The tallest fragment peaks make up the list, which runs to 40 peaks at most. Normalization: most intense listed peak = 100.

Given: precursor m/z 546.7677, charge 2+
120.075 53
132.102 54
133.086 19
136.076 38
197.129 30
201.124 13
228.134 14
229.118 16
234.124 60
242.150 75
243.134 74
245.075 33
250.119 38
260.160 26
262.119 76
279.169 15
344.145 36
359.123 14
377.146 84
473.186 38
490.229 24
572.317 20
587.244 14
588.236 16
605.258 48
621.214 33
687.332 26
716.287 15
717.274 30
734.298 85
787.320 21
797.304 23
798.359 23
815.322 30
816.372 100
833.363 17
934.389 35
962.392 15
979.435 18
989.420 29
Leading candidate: NFDIDEVQL
Confidence: confident, 99%
Alternatives: n/a
PTMs: none
Elemental formula: C48H73N11O18
Calculated mass: 1091.5135 Da
Backbone bonds with an ion: 7 of 8
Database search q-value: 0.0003
Protein match: Mitogen-activated protein kinase 6 (MAPK6, Q16659)
Protein's organism: Homo sapiens
Residues the ladder does not order: N1-F2
Interpreted peaks: 132.102 -> y1+; 201.124 -> internal DI-CO; 228.134 -> internal VQ; 229.118 -> internal DI; 234.124 -> a2+; 242.150 -> y2-H2O+; 243.134 -> y2-NH3+; 245.075 -> internal DE; 260.160 -> y2+; 262.119 -> b2+; 344.145 -> internal DID; 377.146 -> b3+; 473.186 -> internal DIDE; 490.229 -> b4+; 587.244 -> b5-H2O+; 605.258 -> b5+; 716.287 -> b6-H2O+; 717.274 -> b6-NH3+; 734.298 -> b6+; 833.363 -> b7+

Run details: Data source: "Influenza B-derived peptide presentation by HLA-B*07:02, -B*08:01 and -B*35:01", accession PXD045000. Sample species: Homo sapiens. Recorded for this sample: strain: C1R.B*35:01; material: B-lymphoblastoid cells; genotype: transfected with HLA-B*35:01; treatment: uninfected; extract: HLA class I peptides immunopurified with W6/32 antibody; fraction: pool 8. A protease was not used on the sample before the peptides were measured. Mass spectrometer: Q Exactive.